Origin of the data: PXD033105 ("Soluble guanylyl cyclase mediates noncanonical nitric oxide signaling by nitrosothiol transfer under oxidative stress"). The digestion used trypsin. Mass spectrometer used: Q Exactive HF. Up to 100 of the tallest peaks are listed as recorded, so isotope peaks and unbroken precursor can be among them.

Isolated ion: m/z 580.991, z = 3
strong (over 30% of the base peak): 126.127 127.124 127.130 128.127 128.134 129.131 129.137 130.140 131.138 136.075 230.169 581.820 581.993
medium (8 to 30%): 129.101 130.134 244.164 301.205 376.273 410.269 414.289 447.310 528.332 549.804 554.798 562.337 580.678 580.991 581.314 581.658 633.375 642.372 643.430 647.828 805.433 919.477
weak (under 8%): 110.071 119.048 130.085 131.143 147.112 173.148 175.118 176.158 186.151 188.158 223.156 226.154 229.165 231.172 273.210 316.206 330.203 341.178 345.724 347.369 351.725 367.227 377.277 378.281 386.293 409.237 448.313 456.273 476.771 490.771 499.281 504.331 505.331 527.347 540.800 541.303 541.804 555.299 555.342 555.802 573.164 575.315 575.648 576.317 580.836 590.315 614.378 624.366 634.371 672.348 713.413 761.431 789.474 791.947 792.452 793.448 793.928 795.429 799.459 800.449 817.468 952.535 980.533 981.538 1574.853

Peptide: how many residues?
12 amino acid residues.

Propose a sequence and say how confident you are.
(tmt)-RSVSASYQADAK(tmt)
Certainty: confident
Next best: none in contention

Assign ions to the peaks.
tag reporter 126.127
tag reporter 127.124
tag reporter 127.130
tag reporter 128.127
tag reporter 128.134
tag reporter 129.131
tag reporter 129.137
tag reporter 130.134
tag reporter 130.140
tag reporter 131.138
tag reporter 131.143
Imm-Y 136.075
intact tag 230.169
intact tag isotope 231.172
b4^2 330.203
y1 376.273
y1 isotope 377.277
b6^2 409.237
y2 447.310
y2 isotope 448.313
b2-NH3 456.273
b7^2 490.771
b8^2 554.798
b8^2 isotope 555.299
b3-NH3 555.342
b8^2 2nd isotope 555.802
y3 562.337
precursor-NH3^3 575.315
precursor-NH3^3 isotope 575.648
precursor^3 580.991
b9^2 590.315
y4 633.375
b4-NH3 642.372
b10^2 647.828
b5-NH3 713.413
y5 761.431
a6 789.474
b6-H2O 799.459
b6-NH3 800.449
b6 817.468
a7 952.535
b7 980.533
b7 isotope 981.538

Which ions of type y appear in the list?
y1, y2, y3, y4 and y5.

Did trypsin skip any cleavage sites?
Missed sites: 1, after R1.

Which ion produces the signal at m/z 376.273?
The ion y1 gives the peak at m/z 376.273; it corresponds to the last residue (K), charge 1+.

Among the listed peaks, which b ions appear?
b4, b6, b7, b8, b9 and b10.